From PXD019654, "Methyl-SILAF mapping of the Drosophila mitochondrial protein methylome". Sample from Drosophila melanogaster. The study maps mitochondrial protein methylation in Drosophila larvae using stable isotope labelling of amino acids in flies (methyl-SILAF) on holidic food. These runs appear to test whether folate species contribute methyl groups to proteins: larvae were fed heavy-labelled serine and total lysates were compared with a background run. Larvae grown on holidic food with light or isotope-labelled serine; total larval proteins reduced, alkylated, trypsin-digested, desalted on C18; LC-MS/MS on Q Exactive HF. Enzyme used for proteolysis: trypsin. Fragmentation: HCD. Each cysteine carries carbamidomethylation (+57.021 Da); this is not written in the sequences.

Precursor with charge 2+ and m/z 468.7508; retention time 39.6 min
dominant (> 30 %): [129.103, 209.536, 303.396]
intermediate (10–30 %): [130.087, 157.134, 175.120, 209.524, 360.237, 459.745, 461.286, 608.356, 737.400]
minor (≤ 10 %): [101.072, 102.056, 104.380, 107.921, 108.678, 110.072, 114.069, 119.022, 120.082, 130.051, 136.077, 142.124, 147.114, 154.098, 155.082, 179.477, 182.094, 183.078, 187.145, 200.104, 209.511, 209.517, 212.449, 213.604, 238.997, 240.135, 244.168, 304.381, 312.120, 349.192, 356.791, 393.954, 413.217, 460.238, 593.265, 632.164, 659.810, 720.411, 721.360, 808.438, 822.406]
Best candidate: QAEFTGKR
Estimated probability: 0.99
Modifications: none
Intensity explained: 26%
Protein: Serine/threonine-protein phosphatase Pgam5, mitochondrial (Pgam5, O46084)
Species: Drosophila melanogaster
Neutral mass: 935.487 Da
Identified fragments: 175.120 (y1+) | 360.237 (y3+) | 461.286 (y4+) | 608.356 (y5+) | 737.400 (y6+) | 808.438 (y7+) | 200.104 (b2+) | 182.094 (b2-H2O+) | 183.078 (b2-NH3+) | 312.120 (b3-NH3+) | 101.072 (a1+) | 459.745 (precursor-H2O++) | 460.238 (precursor-NH3++) | 102.056 (imm. E) | 120.082 (imm. F)